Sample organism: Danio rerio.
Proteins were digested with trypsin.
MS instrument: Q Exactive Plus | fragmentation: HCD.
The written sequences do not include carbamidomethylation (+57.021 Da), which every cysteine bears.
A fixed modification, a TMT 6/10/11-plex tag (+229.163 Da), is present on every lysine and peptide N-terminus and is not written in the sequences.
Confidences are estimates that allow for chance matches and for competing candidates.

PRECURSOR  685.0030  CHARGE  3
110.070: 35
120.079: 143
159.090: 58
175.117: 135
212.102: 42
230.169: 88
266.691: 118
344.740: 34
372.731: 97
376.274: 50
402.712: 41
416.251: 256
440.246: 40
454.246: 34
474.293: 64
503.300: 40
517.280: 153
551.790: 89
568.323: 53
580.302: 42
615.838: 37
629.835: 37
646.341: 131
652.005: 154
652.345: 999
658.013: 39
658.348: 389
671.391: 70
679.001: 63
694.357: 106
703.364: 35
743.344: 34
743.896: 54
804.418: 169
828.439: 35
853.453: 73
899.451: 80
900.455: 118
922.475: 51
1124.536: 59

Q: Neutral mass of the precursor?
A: It is 2051.987 Da, since (m/z − 1.00728) × 3 gives that value.

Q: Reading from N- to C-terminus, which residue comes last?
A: Arginine (R).

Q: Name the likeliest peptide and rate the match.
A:
  KEDSDS(ph)GVEVFFR (confidence 90%)

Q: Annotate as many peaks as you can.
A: 120.079 is immonium F, 175.117 is y1+, 230.169 is tag ion, 416.251 is b3++, 517.280 is b5++, 551.790 is b6-H3PO4++, 568.323 is y4+, 580.302 is b7-H3PO4++, 629.835 is b8-H3PO4++, 652.345 is precursor-H3PO4+++, 679.001 is precursor-H2O+++, 694.357 is b9-H3PO4++, 743.344 is b9++, 743.896 is b10-H3PO4++, 853.453 is y7+, 922.475 is y8-H3PO4+, 1124.536 is y10-H3PO4+

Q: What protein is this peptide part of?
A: Protein RRP5 homolog (pdcd11, A0A8M1NCQ8), residues 1438 to 1450.